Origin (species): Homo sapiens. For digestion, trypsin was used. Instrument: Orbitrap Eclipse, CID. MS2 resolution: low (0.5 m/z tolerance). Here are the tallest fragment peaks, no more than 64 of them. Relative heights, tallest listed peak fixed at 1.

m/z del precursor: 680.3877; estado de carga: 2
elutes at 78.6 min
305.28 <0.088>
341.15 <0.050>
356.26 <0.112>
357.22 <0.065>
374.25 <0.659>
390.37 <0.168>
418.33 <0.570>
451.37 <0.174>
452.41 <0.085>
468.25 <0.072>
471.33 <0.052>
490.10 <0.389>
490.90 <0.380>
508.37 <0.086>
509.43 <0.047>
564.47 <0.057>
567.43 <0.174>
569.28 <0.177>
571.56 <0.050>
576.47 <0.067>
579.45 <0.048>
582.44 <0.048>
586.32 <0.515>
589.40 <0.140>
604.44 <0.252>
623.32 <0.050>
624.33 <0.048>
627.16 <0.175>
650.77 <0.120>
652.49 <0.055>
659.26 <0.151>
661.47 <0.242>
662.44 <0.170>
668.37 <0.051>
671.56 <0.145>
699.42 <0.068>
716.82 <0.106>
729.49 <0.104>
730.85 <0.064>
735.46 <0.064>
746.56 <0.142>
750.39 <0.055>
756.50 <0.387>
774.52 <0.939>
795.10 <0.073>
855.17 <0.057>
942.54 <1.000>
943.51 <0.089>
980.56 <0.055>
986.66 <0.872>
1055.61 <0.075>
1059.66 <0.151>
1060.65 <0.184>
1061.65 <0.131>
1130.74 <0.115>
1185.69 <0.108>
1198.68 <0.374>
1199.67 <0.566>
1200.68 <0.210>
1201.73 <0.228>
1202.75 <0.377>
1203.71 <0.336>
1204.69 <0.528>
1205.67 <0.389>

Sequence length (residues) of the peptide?
Its length is 9 residues.

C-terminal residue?
Arginine [R].

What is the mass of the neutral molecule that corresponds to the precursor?
Evaluating 2 × (m/z − 1.00728) gives 1358.761 Da.

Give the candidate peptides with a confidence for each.
[TMTpro]-LWGIPDQAR
Chance of being right: 0.99

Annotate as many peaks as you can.
y3-H2O at 356.26 | y3 at 374.25 | a1 at 390.37 | b1 at 418.33 | y4-H2O at 471.33 | y5-NH3 at 569.28 | a2 at 576.47 | y5 at 586.32 | b2 at 604.44 | b3 at 661.47 | precursor-H2O^2+ at 671.56 | y6 at 699.42 | a4 at 746.56 | y7 at 756.50 | b4 at 774.52 | y8 at 942.54 | y8 M+1 at 943.51 | b6 at 986.66 | b8 at 1185.69